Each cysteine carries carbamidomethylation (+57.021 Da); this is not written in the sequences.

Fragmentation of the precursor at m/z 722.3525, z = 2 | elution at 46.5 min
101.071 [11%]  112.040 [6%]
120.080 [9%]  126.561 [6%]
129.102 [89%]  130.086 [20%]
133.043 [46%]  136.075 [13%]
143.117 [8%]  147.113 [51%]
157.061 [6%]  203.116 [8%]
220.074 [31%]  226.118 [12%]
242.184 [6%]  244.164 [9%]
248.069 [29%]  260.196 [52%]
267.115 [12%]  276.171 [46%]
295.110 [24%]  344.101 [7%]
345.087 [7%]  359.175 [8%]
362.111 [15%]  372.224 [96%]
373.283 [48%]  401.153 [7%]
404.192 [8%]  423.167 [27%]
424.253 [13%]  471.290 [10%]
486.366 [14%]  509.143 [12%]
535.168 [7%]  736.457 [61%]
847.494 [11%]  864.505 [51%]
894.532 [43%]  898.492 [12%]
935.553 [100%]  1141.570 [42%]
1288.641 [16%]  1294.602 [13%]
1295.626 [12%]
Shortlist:
#1 CSNM(ox)AQSYILLK: confident
Modifications: oxidation on M4
Chemical formula: C61H102N16O20S2
Error: +0.5 ppm
Intensity explained: 56%
Protein match: BDBT FKBP like N-terminal domain-containing protein (GSPATT00002579001, A0DQ62)
Location: 229-240
Specificity: one end was not made by the enzyme
Order not shown by the fragments: C1-S2, A5-Q6, S7-Y8
Fragment ions: Q immonium (101.071), y1-H2O (129.102), y1-NH3 (130.086), a1 (133.043), Y immonium (136.075), y1 (147.113), a2 (220.074), y2-H2O (242.184), b2 (248.069), y2 (260.196), b3-H2O (344.101), b3-NH3 (345.087), b3 (362.111), y3 (373.283), y7-NH3^2 (424.253), y4 (486.366), b4 (509.143), y6 (736.457), y7-NH3 (847.494), y8 (935.553)

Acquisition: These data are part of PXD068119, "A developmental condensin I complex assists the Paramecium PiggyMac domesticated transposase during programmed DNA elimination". Sample origin: Paramecium tetraurelia. Protein digestion was performed with trypsin. Data were collected on timsTOF Pro 2.